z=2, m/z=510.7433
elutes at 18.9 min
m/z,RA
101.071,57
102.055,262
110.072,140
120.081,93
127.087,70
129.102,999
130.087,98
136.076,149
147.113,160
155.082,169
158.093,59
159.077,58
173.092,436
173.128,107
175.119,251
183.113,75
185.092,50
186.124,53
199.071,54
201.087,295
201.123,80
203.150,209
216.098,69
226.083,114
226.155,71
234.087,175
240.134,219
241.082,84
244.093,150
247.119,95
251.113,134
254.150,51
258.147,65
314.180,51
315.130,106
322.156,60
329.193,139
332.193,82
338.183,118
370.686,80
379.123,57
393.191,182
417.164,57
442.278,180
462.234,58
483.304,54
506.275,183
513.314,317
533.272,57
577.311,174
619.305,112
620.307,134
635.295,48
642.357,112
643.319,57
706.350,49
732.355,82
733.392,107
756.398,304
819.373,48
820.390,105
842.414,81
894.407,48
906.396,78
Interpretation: AENEALAM(ox)R
Reliability: 99%
PTMs: oxidation on M8
Calculated monoisotopic mass: 1019.4706 Da
Precursor mass error: +1.4 ppm
Matched intensity: 38%
Cleavages seen: 7 of 8
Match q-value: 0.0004
Peak annotations: {"y1": 175.119, "y2": 322.156, "y3": 393.191, "y4": 506.275, "y5": 577.311, "y6": 706.350, "y7": 820.390, "b2": 201.087, "b3": 315.130, "y1-17": 158.093, "y3-64": 329.193, "y4-64": 442.278, "y5-64": 513.314, "y6-64": 642.357, "y7-64": 756.398, "a2": 173.092, "imm(E)": 102.055}

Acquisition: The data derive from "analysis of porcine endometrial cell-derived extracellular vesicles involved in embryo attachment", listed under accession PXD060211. The biological material was derived from Sus scrofa domesticus. Recorded for this sample: strain: primary endometrial cells; material: extracellular vesicles from cell culture medium; medium: DMEM without fetal bovine serum. The sample was digested using trypsin. For these measurements the instrument was Q Exactive.